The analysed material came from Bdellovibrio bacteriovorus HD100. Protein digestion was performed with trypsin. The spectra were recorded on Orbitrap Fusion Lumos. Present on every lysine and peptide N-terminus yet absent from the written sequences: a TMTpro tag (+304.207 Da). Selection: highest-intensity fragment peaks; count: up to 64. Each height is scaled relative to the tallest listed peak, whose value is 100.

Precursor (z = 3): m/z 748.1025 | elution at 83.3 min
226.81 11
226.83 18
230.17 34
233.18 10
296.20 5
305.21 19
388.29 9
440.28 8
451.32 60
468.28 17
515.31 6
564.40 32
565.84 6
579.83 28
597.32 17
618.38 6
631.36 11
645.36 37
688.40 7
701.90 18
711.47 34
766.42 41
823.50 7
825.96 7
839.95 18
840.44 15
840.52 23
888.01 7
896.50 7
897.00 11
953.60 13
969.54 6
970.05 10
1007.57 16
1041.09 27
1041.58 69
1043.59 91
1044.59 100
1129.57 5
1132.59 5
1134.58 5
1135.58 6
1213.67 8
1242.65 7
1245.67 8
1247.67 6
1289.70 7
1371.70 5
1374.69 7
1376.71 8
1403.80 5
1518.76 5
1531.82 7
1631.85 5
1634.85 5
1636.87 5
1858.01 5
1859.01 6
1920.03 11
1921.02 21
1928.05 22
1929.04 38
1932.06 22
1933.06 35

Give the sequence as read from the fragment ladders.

For the precursor at m/z 748.1025 in charge state 3+, the neutral mass is 2241.286 Da.

Reading from the C-terminal end, the y series starts at water plus a proton (19.018):
y1 451.32: +432.30 = K(+304.21)
y2 564.40: +113.08 = L/I
y3 711.47: +147.07 = F
y4 840.52: +129.05 = E
y5 953.60: +113.08 = L/I
y7 1213.67: +260.07 = perhaps E + M (order unknown)
Whole peptide (MH+) minus the last y ion: 1028.62 = a gap (residues unknown)

In the b series, reading runs from the N-terminus and begins at a proton (1.007):
b1 468.28: +467.27 = Y with the terminal +304.21
b2 597.32: +129.04 = E
b(n) 1289.70: +692.38 = a gap (residues unknown)
b(n) 1531.82: +242.12 = perhaps E + L/I, or N + Q (order unknown)
Subtracting water and the last b ion from MH+: 692.46 = a gap (residues unknown)

The complement of y 1213.67 lies 432.31 from b 597.32: K(+304.21)

Reading, N- to C-terminus: YEK[gap 260.07]LEFLK (unresolved stretches are given as masses). Mass does not tell L from I, so L stands for either.

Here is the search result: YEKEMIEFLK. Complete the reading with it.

260.07 Da is EM, whose residues add up to 260.083.
Peptide mass: 2241.290 Da (calculated).

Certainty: very strong, 99%
Peak assignments: 305.21 is whole tag | 440.28 is a1 | 451.32 is y1 | 468.28 is b1 | 515.31 is b3^2 | 564.40 is y2 | 579.83 is b4^2 | 597.32 is b2 | 645.36 is b5^2 | 701.90 is b6^2 | 711.47 is y3 | 766.42 is b7^2 | 823.50 is y8^2 | 839.95 is b8^2 | 840.52 is y4 | 888.01 is y9^2 | 896.50 is b9^2 | 897.00 is b9^2 iso1 | 953.60 is y5 | 1213.67 is y7 | 1289.70 is b5 | 1531.82 is b7